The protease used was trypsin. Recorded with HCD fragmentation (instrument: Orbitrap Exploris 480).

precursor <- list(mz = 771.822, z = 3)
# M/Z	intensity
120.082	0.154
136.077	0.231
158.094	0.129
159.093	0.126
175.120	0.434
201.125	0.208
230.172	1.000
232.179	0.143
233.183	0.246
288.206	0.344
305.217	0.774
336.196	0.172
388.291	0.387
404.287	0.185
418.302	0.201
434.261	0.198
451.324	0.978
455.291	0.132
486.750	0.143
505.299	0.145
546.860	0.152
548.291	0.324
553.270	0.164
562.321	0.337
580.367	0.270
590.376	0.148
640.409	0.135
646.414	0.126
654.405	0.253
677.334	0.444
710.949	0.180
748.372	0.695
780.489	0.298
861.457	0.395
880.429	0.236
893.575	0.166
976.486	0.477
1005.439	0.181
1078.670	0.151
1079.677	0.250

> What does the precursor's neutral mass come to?
Neutral mass: 2312.444 Da; formula: (m/z − 1.00728) × 3.

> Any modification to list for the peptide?
Affirmative: a TMTpro tag on the N-terminus, a TMTpro tag on K2 and a TMTpro tag on K12.

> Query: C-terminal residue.
Residue: lysine (K).

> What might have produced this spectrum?
(tmtpro)-NK(tmtpro)LQSQLLSIEK(tmtpro) (firm)

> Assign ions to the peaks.
305.217 [whole tag] | 451.324 [y1] | 546.860 [b4^2] | 580.367 [y2] | 590.376 [b5^2] | 654.405 [b6^2] | 710.949 [b7^2] | 780.489 [y4] | 893.575 [y5]

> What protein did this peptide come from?
Dynamin-1 (Dnm1, P39053), residues 298 to 309.